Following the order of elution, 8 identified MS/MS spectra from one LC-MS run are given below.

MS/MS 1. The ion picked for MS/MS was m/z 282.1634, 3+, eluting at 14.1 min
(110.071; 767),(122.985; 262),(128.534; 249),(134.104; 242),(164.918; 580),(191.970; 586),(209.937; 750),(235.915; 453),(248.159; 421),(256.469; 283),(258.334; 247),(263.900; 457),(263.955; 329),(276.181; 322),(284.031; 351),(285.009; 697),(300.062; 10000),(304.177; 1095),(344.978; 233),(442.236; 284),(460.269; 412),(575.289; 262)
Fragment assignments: 248.159: y2, 442.236: y4, 304.177: b2, 460.269: b4, 276.181: a2, 110.071: imm(H)
Best match: RFVGHTK
Match confidence: 99%
Also possible: none in contention
Monoisotopic mass: 843.4715 Da
Backbone bonds with an ion: 4 of 6
Stretches of unproven order: R1-F2, T6-K7

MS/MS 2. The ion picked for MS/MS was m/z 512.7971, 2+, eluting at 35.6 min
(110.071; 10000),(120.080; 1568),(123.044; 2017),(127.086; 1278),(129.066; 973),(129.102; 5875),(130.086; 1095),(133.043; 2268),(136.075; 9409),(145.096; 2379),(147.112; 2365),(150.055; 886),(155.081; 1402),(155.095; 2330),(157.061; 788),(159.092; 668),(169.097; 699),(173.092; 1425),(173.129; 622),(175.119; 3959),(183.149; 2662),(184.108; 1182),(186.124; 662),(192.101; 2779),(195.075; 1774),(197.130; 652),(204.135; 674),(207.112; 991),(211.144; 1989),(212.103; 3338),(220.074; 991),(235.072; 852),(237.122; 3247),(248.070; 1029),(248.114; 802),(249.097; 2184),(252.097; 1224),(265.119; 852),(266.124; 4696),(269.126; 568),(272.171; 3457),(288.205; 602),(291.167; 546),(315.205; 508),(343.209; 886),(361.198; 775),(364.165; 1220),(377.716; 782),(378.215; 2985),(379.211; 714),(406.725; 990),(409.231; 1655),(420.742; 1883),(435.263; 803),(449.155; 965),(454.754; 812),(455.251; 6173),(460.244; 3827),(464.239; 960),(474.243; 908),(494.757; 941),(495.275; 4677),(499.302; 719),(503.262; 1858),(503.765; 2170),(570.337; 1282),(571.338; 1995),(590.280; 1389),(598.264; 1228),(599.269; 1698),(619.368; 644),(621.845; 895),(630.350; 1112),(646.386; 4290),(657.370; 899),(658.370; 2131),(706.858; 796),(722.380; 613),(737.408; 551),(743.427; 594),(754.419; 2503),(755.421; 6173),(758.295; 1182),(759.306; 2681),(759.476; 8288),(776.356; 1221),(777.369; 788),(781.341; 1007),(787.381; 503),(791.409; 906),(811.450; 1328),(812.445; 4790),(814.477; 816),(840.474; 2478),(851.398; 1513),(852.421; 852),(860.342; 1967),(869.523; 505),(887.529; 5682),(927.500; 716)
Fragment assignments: 175.119: y1, 288.205: y2, 646.386: y6, 759.476: y7, 887.529: y8, 266.124: b2, 379.211: b3, 737.408: b7, 869.523: y8-H2O, 435.263: y8-H2O++, 248.114: b2-H2O, 249.097: b2-NH3, 361.198: b3-H2O, 110.071: imm(H)
Best match: HQIGSTLIR
Match confidence: 99%
Also possible: none in contention
Monoisotopic mass: 1023.5825 Da
Backbone bonds with an ion: 5 of 8
Stretches of unproven order: G4-L7

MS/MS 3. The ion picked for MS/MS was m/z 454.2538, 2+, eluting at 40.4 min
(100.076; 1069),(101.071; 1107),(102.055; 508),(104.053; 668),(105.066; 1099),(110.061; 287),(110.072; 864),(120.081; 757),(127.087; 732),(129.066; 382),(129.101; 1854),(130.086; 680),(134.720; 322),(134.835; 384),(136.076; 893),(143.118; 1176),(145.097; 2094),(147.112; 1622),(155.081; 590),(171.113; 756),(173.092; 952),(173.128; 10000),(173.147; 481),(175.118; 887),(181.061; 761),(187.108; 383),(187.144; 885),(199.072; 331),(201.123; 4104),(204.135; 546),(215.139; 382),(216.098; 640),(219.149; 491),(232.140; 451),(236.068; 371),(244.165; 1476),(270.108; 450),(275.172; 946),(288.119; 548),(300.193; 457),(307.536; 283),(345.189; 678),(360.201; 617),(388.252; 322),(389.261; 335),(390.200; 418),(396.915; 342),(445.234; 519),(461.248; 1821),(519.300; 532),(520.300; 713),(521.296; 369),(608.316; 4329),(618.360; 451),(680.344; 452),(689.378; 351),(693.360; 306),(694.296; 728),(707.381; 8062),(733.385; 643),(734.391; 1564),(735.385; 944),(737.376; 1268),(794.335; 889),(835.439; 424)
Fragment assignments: 175.118: y1, 232.140: y2, 360.201: y3, 461.248: y4, 608.316: y5, 707.381: y6, 201.123: b2, 300.193: b3, 733.385: b7, 689.378: y6-H2O, 345.189: y6-H2O++, 173.128: a2, 101.071: imm(Q), 120.081: imm(F)
Best match: TVVFTQGR
Match confidence: 99%
Also possible: none in contention
Monoisotopic mass: 906.4923 Da
Backbone bonds with an ion: 6 of 7
Stretches of unproven order: T1-V2
Likely interfering peptide: ATDVMIAGK (2+), giving 147.112: y1, 173.092: b2, 204.135: y2, 275.172: y3, 288.119: b3, 388.252: y4, 618.360: y6

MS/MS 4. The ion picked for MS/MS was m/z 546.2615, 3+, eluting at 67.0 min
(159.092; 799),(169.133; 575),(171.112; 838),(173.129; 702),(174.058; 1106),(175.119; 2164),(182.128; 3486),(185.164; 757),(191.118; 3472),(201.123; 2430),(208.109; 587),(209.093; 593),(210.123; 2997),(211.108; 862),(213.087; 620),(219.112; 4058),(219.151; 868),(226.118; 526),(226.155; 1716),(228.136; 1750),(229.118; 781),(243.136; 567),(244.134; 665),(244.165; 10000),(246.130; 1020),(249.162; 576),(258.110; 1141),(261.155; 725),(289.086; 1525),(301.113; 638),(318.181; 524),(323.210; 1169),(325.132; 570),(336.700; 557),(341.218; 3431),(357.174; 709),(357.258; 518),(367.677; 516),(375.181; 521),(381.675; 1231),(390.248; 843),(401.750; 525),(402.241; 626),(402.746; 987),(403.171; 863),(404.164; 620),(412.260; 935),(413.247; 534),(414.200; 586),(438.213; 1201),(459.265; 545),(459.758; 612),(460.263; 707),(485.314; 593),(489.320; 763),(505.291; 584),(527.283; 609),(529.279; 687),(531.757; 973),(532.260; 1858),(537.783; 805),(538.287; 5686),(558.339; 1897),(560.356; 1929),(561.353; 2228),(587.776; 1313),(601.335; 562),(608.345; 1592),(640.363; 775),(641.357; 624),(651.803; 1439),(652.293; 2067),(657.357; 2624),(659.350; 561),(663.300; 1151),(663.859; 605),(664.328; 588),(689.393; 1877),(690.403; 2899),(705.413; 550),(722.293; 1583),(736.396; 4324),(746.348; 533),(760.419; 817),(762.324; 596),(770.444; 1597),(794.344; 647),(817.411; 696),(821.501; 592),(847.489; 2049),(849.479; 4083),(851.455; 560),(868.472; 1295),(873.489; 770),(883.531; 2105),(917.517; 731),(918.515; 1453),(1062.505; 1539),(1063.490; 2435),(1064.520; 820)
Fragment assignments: 244.165: y2, 341.218: y3, 171.112: y3++, 412.260: y4, 1062.505: y9, 531.757: y9++, 219.112: b2, 318.181: b3, 226.155: y2-H2O, 323.210: y3-H2O, 651.803: y11-NH3++, 191.118: a2, 357.174: internal VQE, 722.293: internal PDWDHA, 159.092: imm(W)
Best match: FAVQEPDWDHAPPK
Match confidence: 90%
Also possible: none in contention
Monoisotopic mass: 1635.7682 Da
Backbone bonds with an ion: 6 of 13
Protein: 18S rRNA (pseudouridine(1248)-N1)-methyltransferase (Emg1, G3GUQ7)
Residues: 15-28
Stretches of unproven order: F1-A2, Q4-E5, P6-H10, P13-K14

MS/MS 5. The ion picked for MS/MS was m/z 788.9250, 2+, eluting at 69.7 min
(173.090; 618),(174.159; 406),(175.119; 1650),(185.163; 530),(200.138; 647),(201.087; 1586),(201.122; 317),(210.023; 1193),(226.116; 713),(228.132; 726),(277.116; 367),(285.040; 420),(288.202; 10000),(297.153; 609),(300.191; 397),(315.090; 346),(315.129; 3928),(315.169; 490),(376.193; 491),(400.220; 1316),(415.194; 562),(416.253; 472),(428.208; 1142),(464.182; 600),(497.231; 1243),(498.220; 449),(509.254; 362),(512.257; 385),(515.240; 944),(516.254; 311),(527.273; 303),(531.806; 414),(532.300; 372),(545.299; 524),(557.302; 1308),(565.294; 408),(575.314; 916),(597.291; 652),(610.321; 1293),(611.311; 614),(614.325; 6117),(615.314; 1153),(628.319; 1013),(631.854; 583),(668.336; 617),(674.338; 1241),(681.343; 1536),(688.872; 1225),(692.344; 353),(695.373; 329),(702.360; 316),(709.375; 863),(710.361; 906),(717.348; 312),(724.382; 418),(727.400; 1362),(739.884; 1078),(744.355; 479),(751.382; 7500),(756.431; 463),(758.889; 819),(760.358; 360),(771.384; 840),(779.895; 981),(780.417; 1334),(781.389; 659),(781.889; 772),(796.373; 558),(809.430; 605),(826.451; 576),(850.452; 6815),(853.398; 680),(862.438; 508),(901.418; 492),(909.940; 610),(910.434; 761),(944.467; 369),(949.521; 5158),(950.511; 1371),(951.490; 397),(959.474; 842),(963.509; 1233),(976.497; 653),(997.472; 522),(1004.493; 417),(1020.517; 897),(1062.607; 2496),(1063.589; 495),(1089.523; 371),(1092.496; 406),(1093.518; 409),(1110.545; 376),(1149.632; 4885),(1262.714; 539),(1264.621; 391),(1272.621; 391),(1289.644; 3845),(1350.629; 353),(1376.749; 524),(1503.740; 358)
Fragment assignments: 175.119: y1, 288.202: y2, 557.302: y5, 614.325: y6, 751.382: y7, 376.193: y7++, 850.452: y8, 949.521: y9, 1062.607: y10, 531.806: y10++, 1149.632: y11, 575.314: y11++, 1262.714: y12, 631.854: y12++, 1376.749: y13, 201.087: b2, 315.129: b3, 428.208: b4, 515.240: b5, 628.319: b6, 727.400: b7, 826.451: b8, 963.509: b9, 1289.644: b13, 597.291: y6-NH3, 497.231: b5-H2O, 498.220: b5-NH3, 610.321: b6-H2O, 611.311: b6-NH3, 709.375: b7-H2O, 710.361: b7-NH3, 809.430: b8-NH3, 1272.621: b13-NH3, 173.090: a2, 400.220: a4, 780.417: precursor-NH3++, 200.138: internal NL-CO, 201.122: internal LS, 228.132: internal NL, 300.191: internal SLV
Best match: AENLSLVVHGPGDIR
Match confidence: 99%
Also possible: none in contention
Monoisotopic mass: 1575.8369 Da
Backbone bonds with an ion: 11 of 14
Protein: Sorbitol dehydrogenase (Sord, G3H0S4)
Residues: 7-21
Stretches of unproven order: A1-E2, P11-D13

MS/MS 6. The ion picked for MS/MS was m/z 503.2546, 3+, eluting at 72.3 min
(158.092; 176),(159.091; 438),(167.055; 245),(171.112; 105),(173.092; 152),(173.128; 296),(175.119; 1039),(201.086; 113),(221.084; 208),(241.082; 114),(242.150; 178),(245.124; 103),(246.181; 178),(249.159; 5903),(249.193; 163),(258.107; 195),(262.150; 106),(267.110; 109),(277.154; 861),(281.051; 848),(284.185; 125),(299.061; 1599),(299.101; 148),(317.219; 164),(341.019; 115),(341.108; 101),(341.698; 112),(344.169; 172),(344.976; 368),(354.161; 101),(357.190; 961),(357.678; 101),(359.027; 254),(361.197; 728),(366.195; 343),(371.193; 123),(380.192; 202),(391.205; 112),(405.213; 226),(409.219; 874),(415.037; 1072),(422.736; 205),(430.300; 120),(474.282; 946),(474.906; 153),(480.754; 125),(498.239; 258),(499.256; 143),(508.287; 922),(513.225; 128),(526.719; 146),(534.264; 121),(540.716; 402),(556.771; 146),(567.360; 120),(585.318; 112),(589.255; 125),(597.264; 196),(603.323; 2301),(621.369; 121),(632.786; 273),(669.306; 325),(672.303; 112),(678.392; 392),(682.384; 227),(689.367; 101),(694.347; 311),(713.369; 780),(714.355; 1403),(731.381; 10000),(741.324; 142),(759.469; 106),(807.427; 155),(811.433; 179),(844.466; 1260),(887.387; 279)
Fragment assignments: 175.119: y1, 262.150: y2, 409.219: y3, 508.287: y4, 621.369: y5, 678.392: y6, 267.110: b2, 380.192: b3, 672.303: b5, 887.387: b8, 158.092: y1-NH3, 245.124: y2-NH3, 391.205: y3-H2O, 741.324: b6-H2O
Best match: EHLYESAGLVFSR
Match confidence: 90%
Also possible: none in contention
Monoisotopic mass: 1506.7467 Da
Backbone bonds with an ion: 9 of 12
Protein: Elongator complex protein 1 (Elp1, G3H9F5)
Residues: 999-1011
Stretches of unproven order: E1-H2, Y4-E5, S6-A7

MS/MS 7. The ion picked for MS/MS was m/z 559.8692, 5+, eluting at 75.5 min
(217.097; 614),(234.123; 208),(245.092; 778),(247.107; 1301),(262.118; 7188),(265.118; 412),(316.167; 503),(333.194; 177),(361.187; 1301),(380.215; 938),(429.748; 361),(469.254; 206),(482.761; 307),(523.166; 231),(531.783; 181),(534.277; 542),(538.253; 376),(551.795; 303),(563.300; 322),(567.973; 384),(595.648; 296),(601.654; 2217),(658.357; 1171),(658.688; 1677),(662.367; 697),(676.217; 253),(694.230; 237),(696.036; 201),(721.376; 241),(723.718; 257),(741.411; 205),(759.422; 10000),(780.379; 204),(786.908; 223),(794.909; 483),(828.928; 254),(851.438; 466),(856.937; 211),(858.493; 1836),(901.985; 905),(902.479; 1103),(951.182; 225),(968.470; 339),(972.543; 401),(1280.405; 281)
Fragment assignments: 538.253: y4, 780.379: y6, 851.438: y7, 482.761: y8++, 721.376: y12++, 794.909: y13++, 567.973: y14+++, 901.985: y15++, 601.654: y15+++, 658.357: y17+++, 523.166: b4, 694.230: b6, 676.217: b6-H2O, 265.118: a2, 658.688: y17+++ M+1, 902.479: y15++ M+1
Best match: EYDDNGEGITLFRPSHLANKFEDK
Match confidence: 90%
Also possible: none in contention
Monoisotopic mass: 2794.3198 Da
Backbone bonds with an ion: 11 of 23
Stretches of unproven order: E1-D4, N5-G6, G8-I9, R13-H16, N19-K20, F21-K24
Likely interfering peptide: FNVPVSLESK (2+), giving 262.118: b2, 361.187: b3, 563.300: y5, 662.367: y6, 759.422: y7, 858.493: y8

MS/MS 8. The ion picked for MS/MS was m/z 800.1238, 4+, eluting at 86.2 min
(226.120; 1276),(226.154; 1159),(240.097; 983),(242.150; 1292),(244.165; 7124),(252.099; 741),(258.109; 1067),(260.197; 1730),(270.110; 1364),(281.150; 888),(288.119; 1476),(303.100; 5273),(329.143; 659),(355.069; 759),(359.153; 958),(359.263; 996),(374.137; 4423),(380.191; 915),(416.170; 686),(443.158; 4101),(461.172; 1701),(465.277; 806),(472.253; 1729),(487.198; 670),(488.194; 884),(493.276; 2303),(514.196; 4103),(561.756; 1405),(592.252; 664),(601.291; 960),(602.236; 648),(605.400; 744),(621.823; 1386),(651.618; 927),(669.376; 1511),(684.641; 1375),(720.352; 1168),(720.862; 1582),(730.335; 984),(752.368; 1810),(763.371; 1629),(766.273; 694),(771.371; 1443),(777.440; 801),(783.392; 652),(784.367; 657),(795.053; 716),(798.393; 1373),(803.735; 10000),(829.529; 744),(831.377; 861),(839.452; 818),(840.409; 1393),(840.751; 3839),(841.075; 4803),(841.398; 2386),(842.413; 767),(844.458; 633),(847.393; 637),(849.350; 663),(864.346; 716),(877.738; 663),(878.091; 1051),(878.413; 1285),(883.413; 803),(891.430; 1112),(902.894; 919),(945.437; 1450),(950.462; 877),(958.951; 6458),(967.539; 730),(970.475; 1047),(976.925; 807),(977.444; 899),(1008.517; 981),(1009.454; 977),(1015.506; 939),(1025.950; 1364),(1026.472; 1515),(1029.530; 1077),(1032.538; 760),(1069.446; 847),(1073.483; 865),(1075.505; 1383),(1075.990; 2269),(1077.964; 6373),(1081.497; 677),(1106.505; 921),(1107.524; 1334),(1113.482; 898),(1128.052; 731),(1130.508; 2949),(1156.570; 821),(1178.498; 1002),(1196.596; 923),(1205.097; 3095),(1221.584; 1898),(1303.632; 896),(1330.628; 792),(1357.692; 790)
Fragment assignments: 260.197: y2, 359.263: y3, 605.400: y5, 777.440: y7, 1029.530: y9, 720.352: y12++, 958.951: y17++, 1015.506: y18++, 1128.052: y20++, 752.368: y20+++, 1156.570: y21++, 771.371: y21+++, 1205.097: y22++, 803.735: y22+++, 303.100: b2, 374.137: b3, 461.172: b4, 950.462: y17-NH3++, 1196.596: y22-NH3++, 443.158: b4-H2O, 514.196: b5-H2O, 1075.990: b20-H2O++, 270.110: internal EAS-H2O, 288.119: internal EAS, 329.143: internal AEQ, 359.153: internal EASA, 380.191: internal QPGP, 493.276: internal PGPQL
Best match: [Acetyl]-MEASAEQPGPQLPHAGDHC[Carbamidomethyl]IHDGDFVVLK
Match confidence: 99%
Also possible: none in contention
Monoisotopic mass: 3196.4706 Da
Backbone bonds with an ion: 14 of 28
Protein: tRNA (adenine(58)-N(1))-methyltransferase non-catalytic subunit TRM6 (Trmt6, G3GSC9)
Residues: 1-29
Stretches of unproven order: M1-E2, A5-Q7, P10-Q11, P13-D17, H18-I20, H21-D22, G23-D24, F25-V26, L28-K29

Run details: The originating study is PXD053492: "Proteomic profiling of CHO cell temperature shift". organism=Cricetulus griseus. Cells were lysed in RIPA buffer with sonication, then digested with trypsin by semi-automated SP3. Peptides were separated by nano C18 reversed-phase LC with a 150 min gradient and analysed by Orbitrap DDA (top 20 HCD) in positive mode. Sample details: strain: CHO-K1 (monoclonal antibody producing); material: cells; medium: SFM-II; treatment: 37 °C (no shift). Enzymatic digestion was performed using trypsin. Note that the data were acquired on Orbitrap Eclipse with HCD fragmentation.